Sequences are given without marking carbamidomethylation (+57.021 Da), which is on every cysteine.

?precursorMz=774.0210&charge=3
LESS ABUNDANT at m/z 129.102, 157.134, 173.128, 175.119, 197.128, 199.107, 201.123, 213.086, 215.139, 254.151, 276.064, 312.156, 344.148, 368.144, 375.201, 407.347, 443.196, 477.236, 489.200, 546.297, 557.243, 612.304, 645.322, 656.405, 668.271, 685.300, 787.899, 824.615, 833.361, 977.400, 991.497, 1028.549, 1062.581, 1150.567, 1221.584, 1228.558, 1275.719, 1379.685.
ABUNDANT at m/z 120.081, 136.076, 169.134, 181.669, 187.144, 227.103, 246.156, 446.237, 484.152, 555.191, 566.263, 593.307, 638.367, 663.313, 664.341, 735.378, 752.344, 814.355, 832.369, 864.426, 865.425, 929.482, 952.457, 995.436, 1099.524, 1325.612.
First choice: QPCDALFYPEFSLWCGTTK (0.99)
Formula: C106H150N24O31S2
Precursor mass error: +3.1 ppm
Share of listed intensity explained: 49%
Bonds covered: 9 of 18
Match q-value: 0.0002
Protein's organism: Mycobacterium tuberculosis
Residues whose order the peaks leave open: Q1-L6, C15-K19
Identified fragments: 566.263 [y_5] | 752.344 [y_6] | 865.425 [y_7] | 952.457 [y_8] | 1099.524 [y_9] | 1228.558 [y_10] | 1325.612 [y_11] | 663.313 [y_11(2+)] | 685.300 [b_6] | 832.369 [b_7] | 995.436 [b_8] | 129.102 [y_1-H2O] | 368.144 [b_3-H2O] | 484.152 [b_4-NH3] | 555.191 [b_5-NH3] | 668.271 [b_6-NH3] | 814.355 [b_7-H2O] | 173.128 [int. SL-CO] | 199.107 [int. PE-CO] | 201.123 [int. SL] | 227.103 [int. PE] | 276.064 [int. CD] | 477.236 [int. EFSL] | 557.243 [int. PCDAL] | 120.081 [imm F] | 136.076 [imm Y]
Probably mixed in: TIDEVFTGKPLTTIPVGTAADVEAAFAEAR (4+), giving 175.119 [y_1] | 215.139 [b_2] | 246.156 [y_2] | 375.201 [y_3] | 446.237 [y_4] | 593.307 [y_5] | 664.341 [y_6] | 735.378 [y_7] | 864.426 [y_8]

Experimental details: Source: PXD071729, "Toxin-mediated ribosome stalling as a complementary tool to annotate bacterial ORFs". Species: Mycobacterium tuberculosis H37Rv. The protease here was trypsin. Instrument used: Orbitrap Eclipse.